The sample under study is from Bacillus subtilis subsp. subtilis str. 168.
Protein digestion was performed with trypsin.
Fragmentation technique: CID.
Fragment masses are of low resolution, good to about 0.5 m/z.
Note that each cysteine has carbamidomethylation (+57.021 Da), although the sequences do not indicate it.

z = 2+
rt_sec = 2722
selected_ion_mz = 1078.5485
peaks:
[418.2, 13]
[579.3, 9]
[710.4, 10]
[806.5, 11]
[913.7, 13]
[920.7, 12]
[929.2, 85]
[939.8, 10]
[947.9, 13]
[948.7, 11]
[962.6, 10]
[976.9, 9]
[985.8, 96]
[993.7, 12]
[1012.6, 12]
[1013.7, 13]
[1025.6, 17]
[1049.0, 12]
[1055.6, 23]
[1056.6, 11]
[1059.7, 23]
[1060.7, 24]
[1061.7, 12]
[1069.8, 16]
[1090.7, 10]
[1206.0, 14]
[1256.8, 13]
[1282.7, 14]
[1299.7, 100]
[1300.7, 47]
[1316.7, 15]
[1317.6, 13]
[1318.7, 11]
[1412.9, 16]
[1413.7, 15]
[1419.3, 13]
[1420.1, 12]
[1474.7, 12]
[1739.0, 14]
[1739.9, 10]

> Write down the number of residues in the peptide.
Peptide length = 18 residues.

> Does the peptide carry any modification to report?
None to report.

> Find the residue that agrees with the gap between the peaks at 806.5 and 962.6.
The gap is 156.1, which matches arginine (R), residue mass 156.1.

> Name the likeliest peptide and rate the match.
1) GIEISNLLPEQRMQERGW: 99%

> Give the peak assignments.
418.2 -> y3, 710.4 -> b7-NH3, 806.5 -> y6, 929.2 -> y15(2+), 962.6 -> y7, 993.7 -> y16(2+), 1069.8 -> p-H2O(2+), 1090.7 -> y8, 1299.7 -> y10-NH3, 1300.7 -> y10-NH3 M+1, 1316.7 -> y10, 1317.6 -> y10 M+1, 1739.0 -> b15, 1739.9 -> b15 M+1